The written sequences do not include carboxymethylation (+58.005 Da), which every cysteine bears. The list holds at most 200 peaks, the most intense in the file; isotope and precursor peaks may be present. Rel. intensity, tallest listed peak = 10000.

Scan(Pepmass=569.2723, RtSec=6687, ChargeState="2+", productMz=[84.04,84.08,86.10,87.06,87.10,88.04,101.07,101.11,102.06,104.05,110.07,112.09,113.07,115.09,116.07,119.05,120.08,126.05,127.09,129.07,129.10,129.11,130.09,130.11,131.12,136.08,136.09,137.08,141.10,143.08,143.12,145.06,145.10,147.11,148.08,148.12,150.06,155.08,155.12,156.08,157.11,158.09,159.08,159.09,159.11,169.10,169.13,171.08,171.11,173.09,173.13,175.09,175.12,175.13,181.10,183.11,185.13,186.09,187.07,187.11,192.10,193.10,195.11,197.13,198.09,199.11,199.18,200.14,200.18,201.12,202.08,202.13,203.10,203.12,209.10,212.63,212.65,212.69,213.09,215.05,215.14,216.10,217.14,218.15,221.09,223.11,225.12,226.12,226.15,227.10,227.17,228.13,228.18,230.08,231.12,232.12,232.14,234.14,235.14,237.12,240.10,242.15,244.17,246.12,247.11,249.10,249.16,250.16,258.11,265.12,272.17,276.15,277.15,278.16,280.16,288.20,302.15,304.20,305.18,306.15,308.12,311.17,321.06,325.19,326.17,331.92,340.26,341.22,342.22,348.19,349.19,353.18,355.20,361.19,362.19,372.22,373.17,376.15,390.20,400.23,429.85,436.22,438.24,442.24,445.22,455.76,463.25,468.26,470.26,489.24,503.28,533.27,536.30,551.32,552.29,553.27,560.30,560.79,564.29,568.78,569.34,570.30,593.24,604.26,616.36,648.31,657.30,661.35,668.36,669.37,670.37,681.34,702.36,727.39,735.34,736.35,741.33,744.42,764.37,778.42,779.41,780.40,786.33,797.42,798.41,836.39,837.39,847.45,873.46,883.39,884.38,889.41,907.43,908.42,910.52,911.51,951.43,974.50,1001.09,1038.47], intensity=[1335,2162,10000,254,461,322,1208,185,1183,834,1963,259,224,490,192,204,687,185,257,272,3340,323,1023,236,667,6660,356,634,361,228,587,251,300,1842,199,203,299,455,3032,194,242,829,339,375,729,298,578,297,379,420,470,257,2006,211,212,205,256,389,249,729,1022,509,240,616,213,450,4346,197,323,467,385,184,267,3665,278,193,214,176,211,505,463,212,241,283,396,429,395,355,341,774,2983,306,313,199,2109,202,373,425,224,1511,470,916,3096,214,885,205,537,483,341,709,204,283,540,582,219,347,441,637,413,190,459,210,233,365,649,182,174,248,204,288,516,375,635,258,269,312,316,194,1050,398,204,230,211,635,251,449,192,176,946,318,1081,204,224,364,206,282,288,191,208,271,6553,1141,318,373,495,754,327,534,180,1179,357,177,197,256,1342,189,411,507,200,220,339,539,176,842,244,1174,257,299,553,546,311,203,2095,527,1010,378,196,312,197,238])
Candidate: VMATSGCAAIR
Confidence: 99%
Close rivals: none
PTMs: only the fixed ones | Intensity explained: 22% | Bonds covered: 7 of 10 | Precursor neutral mass: 1136.530 Da | Order not fixed by the main ion series: G6-A9
Ions assigned:
- 86.10: immonium L/I
- 87.10: immonium L/I iso1
- 104.05: immonium M
- 112.09: immonium R-NH3
- 129.11: immonium R
- 157.11: y1-H2O
- 158.09: y1-NH3
- 175.12: y1
- 203.12: a2
- 231.12: b2
- 232.12: b2 iso1
- 288.20: y2
- 302.15: b3
- 342.22: y3-NH3
- 445.22: y9-H2O^2
- 648.31: y6
- 735.34: y7
- 736.35: y7 iso1
- 836.39: y8
- 837.39: y8 iso1
- 889.41: y9-H2O
- 907.43: y9
- 908.42: y9 iso1
- 1038.47: y10

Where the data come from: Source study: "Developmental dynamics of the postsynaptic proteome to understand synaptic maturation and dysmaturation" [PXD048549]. The study covers Callithrix jacchus and Mus musculus. Recorded for this sample: health: normal; time: adult; extract: postsynaptic density fraction. The protease used was trypsin. MS/MS on Q Exactive HF-X, fragmentation by HCD.